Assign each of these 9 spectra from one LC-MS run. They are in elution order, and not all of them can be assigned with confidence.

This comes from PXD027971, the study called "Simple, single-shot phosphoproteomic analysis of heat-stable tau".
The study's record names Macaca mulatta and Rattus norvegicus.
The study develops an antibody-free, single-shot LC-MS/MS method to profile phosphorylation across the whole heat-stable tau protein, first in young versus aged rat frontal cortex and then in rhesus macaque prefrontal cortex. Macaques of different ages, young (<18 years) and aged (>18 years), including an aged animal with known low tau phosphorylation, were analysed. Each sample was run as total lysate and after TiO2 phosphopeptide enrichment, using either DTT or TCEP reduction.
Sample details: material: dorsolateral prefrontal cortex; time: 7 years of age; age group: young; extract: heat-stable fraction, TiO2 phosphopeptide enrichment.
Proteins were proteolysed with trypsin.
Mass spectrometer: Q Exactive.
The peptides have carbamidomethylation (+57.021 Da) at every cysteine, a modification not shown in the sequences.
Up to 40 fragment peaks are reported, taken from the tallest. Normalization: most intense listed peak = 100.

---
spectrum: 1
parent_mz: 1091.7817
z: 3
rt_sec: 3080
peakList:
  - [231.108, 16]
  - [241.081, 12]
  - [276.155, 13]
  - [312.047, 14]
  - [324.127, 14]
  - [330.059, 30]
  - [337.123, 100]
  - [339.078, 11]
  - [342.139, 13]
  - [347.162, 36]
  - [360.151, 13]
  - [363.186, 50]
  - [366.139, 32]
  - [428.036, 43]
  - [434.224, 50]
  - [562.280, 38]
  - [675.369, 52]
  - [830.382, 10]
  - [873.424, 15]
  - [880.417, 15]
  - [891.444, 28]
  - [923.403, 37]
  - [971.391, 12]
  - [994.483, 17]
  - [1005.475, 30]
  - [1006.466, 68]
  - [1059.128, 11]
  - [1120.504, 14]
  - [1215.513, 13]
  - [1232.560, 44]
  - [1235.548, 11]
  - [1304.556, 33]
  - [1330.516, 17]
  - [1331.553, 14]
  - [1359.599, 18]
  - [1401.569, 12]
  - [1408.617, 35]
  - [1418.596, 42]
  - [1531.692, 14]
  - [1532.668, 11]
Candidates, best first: {"GSSQPASHKGS(ph)PEPSEINS(ph)DDNTDLQASEK picked at isotope +1": "strong", "GSSQPAS(ph)HKGSPEPSEINS(ph)DDNTDLQASEK picked at isotope +1": "very weak"}
Modifications: phosphorylation on S11 and phosphorylation on S19 | Elemental formula: C125H200N38O61P2 | Calculated mass: 3271.3191 Da | Bond coverage: 12 of 29 | Stretches of unproven order: G1-Q4, P5-K9, G10-E13, P14-S19, T23-D24, E29-K30
Explained peaks for the first candidate:
m/z 276.155: y(2)
m/z 342.139: b(4)-H2O
m/z 360.151: b(4)
m/z 363.186: y(3)
m/z 434.224: y(4)
m/z 562.280: y(5)
m/z 675.369: y(6)
m/z 873.424: y(8)-H2O
m/z 880.417: b(9)
m/z 891.444: y(8)
m/z 1005.475: y(9)
m/z 1006.466: b(11)-H3PO4
m/z 1120.504: y(10)
m/z 1232.560: b(13)-H3PO4
m/z 1235.548: y(11)
m/z 1304.556: y(12)-H3PO4
m/z 1330.516: b(13)
m/z 1359.599: y(25)-H3PO4(2+)
m/z 1418.596: y(13)-H3PO4
m/z 1531.692: y(14)-H3PO4

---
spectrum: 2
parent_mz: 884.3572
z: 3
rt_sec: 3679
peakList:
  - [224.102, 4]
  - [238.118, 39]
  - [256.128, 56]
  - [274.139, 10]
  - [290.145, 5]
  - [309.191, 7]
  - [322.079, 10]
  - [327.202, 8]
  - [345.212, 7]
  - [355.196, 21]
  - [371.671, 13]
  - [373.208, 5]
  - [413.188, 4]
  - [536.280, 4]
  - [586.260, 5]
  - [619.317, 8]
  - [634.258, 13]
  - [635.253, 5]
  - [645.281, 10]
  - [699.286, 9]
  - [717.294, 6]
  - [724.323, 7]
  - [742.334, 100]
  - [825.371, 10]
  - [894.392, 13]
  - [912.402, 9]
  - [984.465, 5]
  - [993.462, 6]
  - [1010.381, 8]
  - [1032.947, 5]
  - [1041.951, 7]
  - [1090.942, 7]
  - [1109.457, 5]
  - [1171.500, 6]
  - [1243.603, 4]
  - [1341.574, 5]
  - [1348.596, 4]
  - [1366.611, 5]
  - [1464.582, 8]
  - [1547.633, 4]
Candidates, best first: {"ATTVPGS(ph)PSKT(ph)PEEVST(ph)PPEEDR": "weak", "ATTVPGS(ph)PS(ph)KTPEEVST(ph)PPEEDR": "very weak", "ATTVPGSPS(ph)KT(ph)PEEVST(ph)PPEEDR": "very weak"}
Explained peaks for the first candidate:
m/z 256.128: b(3)-H2O
m/z 274.139: b(3)
m/z 290.145: y(2)
m/z 322.079: int(PGS(ph))
m/z 345.212: a(4)
m/z 355.196: b(4)-H2O
m/z 371.671: y(6)(2+)
m/z 373.208: b(4)
m/z 413.188: y(7)-H3PO4(2+)
m/z 634.258: b(12)-NH3(2+)
m/z 645.281: y(5)
m/z 724.323: y(6)-H2O
m/z 742.334: y(6)
m/z 825.371: y(7)-H3PO4
m/z 912.402: y(8)-H3PO4
m/z 1010.381: y(8)
m/z 1090.942: y(19)-H3PO4(2+)
m/z 1109.457: y(9)
m/z 1366.611: y(12)-H3PO4
m/z 1464.582: y(12)
m/z 1547.633: y(13)-H3PO4

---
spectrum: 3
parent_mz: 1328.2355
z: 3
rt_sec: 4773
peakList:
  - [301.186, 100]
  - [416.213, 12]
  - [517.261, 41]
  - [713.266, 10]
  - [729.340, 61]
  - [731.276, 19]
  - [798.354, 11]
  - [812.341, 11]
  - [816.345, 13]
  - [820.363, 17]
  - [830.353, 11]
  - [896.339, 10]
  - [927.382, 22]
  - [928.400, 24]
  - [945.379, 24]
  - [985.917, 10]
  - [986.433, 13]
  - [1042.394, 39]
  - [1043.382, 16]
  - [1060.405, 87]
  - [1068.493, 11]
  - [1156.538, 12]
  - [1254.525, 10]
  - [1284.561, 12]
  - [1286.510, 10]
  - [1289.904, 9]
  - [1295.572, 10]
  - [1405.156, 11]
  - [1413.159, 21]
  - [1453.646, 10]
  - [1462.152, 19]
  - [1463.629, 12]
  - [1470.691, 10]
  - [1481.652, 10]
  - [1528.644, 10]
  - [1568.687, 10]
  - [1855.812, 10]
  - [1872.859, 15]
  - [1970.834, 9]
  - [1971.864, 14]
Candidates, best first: {"EDEKGGDVDDPENQNSALVDTDAS(ph)GGLTKESPDTN(deam)GPK": "strong"}
Modifications: phosphorylation on S24 and deamidation on N35 | Elemental formula: C157H249N44O75P | Calculated mass: 3981.6760 Da | Error: +2.2 ppm | Bond coverage: 13 of 37 | Stretches of unproven order: E1-D7, P11-E12, N13-V19, T21-D22, S24-S31, P32-D33, G36-K38
Explained peaks:
m/z 301.186: y(3)
m/z 416.213: y(4)
m/z 517.261: y(5)
m/z 713.266: b(7)-H2O
m/z 729.340: y(7)
m/z 731.276: b(7)
m/z 798.354: y(8)-H2O
m/z 812.341: b(8)-H2O
m/z 820.363: y(16)(2+)
m/z 830.353: b(8)
m/z 928.400: y(18)(2+)
m/z 945.379: b(9)
m/z 985.917: y(19)(2+)
m/z 1042.394: b(10)-H2O
m/z 1043.382: b(10)-NH3
m/z 1060.405: b(10)
m/z 1156.538: y(11)-H2O
m/z 1286.510: b(12)
m/z 1295.572: precursor-H3PO4(3+)
m/z 1413.159: y(28)-H3PO4(2+)
m/z 1453.646: y(28)-NH3(2+)
m/z 1462.152: y(28)(2+)
m/z 1470.691: y(15)-H3PO4
m/z 1568.687: y(15)
m/z 1855.812: y(18)
m/z 1872.859: y(19)-H3PO4
m/z 1970.834: y(19)

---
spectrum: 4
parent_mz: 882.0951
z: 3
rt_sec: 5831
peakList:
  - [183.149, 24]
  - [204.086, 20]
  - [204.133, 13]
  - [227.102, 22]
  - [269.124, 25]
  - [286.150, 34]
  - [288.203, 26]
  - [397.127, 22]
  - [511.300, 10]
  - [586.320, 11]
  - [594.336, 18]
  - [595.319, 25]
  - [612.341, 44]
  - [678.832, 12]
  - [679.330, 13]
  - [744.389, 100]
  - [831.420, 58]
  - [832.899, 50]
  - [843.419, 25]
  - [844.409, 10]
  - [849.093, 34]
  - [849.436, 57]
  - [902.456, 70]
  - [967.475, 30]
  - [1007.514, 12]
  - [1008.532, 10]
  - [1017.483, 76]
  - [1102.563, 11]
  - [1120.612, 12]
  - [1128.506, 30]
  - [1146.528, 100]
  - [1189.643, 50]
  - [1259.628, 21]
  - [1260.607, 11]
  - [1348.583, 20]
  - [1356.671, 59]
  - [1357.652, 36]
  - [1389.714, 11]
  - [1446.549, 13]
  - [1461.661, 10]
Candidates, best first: {"ERPKTPPSNLS(ph)PIEDASPTEELR picked at isotope +1": "very strong"}
Modifications: phosphorylation on S11 | Elemental formula: C109H180N31O43P | Calculated mass: 2642.2589 Da | Bond coverage: 13 of 22 | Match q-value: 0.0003 | Stretches of unproven order: E1-R2, P3-K4, P6-N9, P18-E21, L22-R23
Explained peaks:
m/z 269.124: b(2)-NH3
m/z 286.150: b(2)
m/z 288.203: y(2)
m/z 511.300: b(4)
m/z 594.336: b(5)-H2O
m/z 595.319: b(5)-NH3
m/z 612.341: b(5)
m/z 678.832: y(12)(2+)
m/z 679.330: y(12)(2+)+i
m/z 744.389: y(6)
m/z 831.420: y(7)
m/z 849.093: precursor-H3PO4(3+)
m/z 902.456: y(8)
m/z 967.475: y(18)-H3PO4(2+)
m/z 1007.514: b(9)
m/z 1017.483: y(9)
m/z 1120.612: b(10)
m/z 1128.506: y(10)-H2O
m/z 1146.528: y(10)
m/z 1189.643: b(11)-H3PO4
m/z 1259.628: y(11)
m/z 1356.671: y(12)

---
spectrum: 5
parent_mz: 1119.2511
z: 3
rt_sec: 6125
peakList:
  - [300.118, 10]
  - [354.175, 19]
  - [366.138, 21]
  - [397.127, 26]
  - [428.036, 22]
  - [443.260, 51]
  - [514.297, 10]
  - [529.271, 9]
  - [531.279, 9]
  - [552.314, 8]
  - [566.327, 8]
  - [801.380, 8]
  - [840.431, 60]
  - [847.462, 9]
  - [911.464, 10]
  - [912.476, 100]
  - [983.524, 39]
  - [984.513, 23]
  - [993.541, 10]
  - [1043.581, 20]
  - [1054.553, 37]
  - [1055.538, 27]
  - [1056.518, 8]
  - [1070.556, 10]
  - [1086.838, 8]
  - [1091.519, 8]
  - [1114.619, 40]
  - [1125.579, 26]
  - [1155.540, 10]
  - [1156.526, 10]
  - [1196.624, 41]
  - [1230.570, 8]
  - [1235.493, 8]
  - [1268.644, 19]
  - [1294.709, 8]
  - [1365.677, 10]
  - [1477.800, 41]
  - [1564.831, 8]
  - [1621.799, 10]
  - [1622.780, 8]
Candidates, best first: {"APPASKPTPAPVPT(ph)PTGAASPLAAAAAPATEAPQAK picked at isotope +2": "moderate", "APPASKPTPAPVPTPTGAAS(ph)PLAAAAAPATEAPQAK picked at isotope +2": "very weak", "APPASKPTPAPVPTPT(ph)GAASPLAAAAAPATEAPQAK picked at isotope +2": "very weak"}
From protein: Neural cell adhesion molecule 1 (NCAM1, A0A1D5R867) | Organism: Macaca mulatta
Explained peaks for the first candidate:
m/z 443.260: y(4)
m/z 514.297: y(5)
m/z 552.314: b(6)
m/z 847.462: b(9)
m/z 912.476: y(9)
m/z 1054.553: y(11)
m/z 1114.619: b(12)
m/z 1125.579: y(12)
m/z 1196.624: y(13)
m/z 1294.709: b(14)-H3PO4
m/z 1477.800: y(16)
m/z 1564.831: y(17)

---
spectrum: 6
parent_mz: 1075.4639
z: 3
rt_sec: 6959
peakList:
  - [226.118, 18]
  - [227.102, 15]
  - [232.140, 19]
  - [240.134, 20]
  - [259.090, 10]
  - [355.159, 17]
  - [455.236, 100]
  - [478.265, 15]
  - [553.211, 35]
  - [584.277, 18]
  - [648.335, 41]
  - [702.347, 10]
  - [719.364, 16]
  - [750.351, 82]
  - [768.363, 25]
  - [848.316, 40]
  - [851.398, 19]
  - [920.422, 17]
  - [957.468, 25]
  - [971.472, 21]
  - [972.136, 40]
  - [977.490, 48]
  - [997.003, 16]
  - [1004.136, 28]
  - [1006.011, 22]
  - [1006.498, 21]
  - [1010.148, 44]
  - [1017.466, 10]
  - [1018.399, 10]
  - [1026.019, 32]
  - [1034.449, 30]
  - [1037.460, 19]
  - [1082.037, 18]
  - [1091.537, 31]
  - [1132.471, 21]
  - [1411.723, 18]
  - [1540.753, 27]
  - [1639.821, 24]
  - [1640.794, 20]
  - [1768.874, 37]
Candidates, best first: {"EAATLEGERPLLMEVEKNST(ph)PS(ph)EPGS(ph)GR": "weak", "EAATLEGERPLLMEVEKNS(ph)T(ph)PSEPGS(ph)GR": "very weak", "EAATLEGERPLLMEVEKNS(ph)TPS(ph)EPGS(ph)GR": "very weak"}
Explained peaks for the first candidate:
m/z 232.140: y(2)
m/z 355.159: b(4)-H2O
m/z 455.236: y(5)-H3PO4
m/z 553.211: y(5)
m/z 584.277: y(6)-H3PO4
m/z 957.468: b(9)
m/z 997.003: b(18)-H2O(2+)
m/z 1006.011: b(18)(2+)
m/z 1411.723: b(13)
m/z 1540.753: b(14)
m/z 1639.821: b(15)
m/z 1768.874: b(16)

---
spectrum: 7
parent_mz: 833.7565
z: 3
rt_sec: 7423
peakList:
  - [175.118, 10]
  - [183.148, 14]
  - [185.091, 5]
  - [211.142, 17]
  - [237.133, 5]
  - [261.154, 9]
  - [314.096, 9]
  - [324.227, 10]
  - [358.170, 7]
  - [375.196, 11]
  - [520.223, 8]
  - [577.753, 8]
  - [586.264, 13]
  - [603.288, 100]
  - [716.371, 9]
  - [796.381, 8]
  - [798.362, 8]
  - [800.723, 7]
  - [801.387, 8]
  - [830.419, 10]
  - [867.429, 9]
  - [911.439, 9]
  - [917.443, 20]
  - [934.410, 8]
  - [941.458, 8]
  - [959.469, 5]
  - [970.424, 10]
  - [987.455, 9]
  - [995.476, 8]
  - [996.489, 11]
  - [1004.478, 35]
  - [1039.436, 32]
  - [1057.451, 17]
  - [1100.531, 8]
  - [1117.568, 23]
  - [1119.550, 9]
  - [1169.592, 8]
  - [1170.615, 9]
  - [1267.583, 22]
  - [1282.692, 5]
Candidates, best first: {"KLSNS(ph)SSSVSPLILSSNLPMNNK picked at isotope +2": "very weak", "KLSNSSS(ph)SVSPLILSSNLPMNNK picked at isotope +2": "very weak", "KLSNSS(ph)SSVSPLILSSNLPMNNK picked at isotope +2": "very weak", "KLS(ph)NSSSSVSPLILSSNLPMNNK picked at isotope +2": "very weak"}
From protein: Ashwin (C13H2orf49, F6V435) | Organism: Macaca mulatta
Explained peaks for the first candidate:
m/z 183.148: int(PL-CO)
m/z 185.091: int(SP)
m/z 211.142: int(PL)
m/z 261.154: y(2)
m/z 324.227: int(PLI)
m/z 358.170: y(3)-NH3
m/z 375.196: y(3)
m/z 520.223: b(10)-H2O(2+)
m/z 577.753: b(11)(2+)
m/z 586.264: y(5)-NH3
m/z 603.288: y(5)
m/z 716.371: y(6)
m/z 830.419: y(7)
m/z 917.443: y(8)
m/z 959.469: b(10)-H3PO4
m/z 970.424: b(9)
m/z 987.455: y(9)-NH3
m/z 996.489: b(19)(2+)
m/z 1004.478: y(9)
m/z 1039.436: b(10)-H2O
m/z 1057.451: b(10)
m/z 1100.531: y(10)-NH3
m/z 1117.568: y(10)
m/z 1267.583: b(12)
m/z 1282.692: b(13)-H3PO4

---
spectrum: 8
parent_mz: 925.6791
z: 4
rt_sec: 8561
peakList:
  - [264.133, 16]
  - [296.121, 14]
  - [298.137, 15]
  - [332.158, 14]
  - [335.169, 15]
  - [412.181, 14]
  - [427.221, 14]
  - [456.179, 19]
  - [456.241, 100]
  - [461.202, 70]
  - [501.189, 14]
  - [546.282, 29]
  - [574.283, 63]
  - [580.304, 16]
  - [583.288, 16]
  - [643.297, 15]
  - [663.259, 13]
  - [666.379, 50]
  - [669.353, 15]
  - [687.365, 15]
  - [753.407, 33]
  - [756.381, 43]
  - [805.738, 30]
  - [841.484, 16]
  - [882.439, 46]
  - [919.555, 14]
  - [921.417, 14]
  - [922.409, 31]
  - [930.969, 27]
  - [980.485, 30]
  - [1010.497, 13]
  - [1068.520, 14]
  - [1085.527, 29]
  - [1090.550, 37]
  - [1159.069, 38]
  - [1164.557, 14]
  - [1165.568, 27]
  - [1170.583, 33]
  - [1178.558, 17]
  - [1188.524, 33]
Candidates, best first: {"SPFEIIS(ph)PPASPPEMVGQRVPS(ph)APGQ(deam)ESPIPDPK": "strong"}
Modifications: phosphorylation on S7, phosphorylation on S22 and deamidation on Q26 | Elemental formula: C158H249N39O57P2S | Calculated mass: 3698.6980 Da | Error: -2.9 ppm | Bond coverage: 10 of 33 | Stretches of unproven order: S1-F3, S7-A23, G25-Q26, P29-I30, P31-K34
Explained peaks:
m/z 332.158: b(3)
m/z 456.241: y(4)
m/z 461.202: b(4)
m/z 574.283: b(5)
m/z 583.288: y(11)(2+)
m/z 666.379: y(6)
m/z 669.353: b(6)-H2O
m/z 687.365: b(6)
m/z 753.407: y(7)
m/z 756.381: b(7)-H3PO4
m/z 882.439: y(8)
m/z 921.417: precursor-NH3(4+)
m/z 1068.520: y(10)
m/z 1165.568: y(11)
m/z 1188.524: b(11)-H2O

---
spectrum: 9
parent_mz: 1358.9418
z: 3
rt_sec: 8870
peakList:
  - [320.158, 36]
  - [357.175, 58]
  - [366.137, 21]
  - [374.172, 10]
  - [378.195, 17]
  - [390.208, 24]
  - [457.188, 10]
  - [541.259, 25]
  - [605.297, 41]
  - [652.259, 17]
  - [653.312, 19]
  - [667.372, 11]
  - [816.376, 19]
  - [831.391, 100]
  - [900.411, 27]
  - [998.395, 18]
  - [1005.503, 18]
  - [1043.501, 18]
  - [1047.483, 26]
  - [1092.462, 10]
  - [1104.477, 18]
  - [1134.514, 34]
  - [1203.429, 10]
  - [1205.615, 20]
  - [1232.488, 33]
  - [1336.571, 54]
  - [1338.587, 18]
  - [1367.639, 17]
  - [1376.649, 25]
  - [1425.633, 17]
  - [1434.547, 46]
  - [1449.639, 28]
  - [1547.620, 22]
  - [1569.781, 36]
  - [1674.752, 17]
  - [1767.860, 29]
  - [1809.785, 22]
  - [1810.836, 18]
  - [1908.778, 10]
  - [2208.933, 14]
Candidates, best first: {"IENVATSIFVTHQEPTPEGDSSWLSDSFS(ph)PESQSGAR picked at isotope +2": "strong"}
Modifications: phosphorylation on S29 | Elemental formula: C172H259N46O67P | Calculated mass: 4071.8011 Da | Bond coverage: 9 of 36 | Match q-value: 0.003 | Stretches of unproven order: I1-N3, V4-E14, P15-W23, S25-D26, S27-F28, P30-E31, S32-Q33, S34-R37
Explained peaks:
m/z 357.175: b(3)
m/z 390.208: y(4)
m/z 605.297: y(6)
m/z 831.391: y(8)
m/z 900.411: y(9)-H3PO4
m/z 998.395: y(9)
m/z 1047.483: y(10)-H3PO4
m/z 1104.477: y(21)-H3PO4(2+)
m/z 1134.514: y(11)-H3PO4
m/z 1232.488: y(11)
m/z 1336.571: y(13)-H3PO4
m/z 1434.547: y(13)
m/z 1449.639: y(14)-H3PO4
m/z 1547.620: y(14)
m/z 1569.781: b(14)
m/z 1809.785: y(17)-H3PO4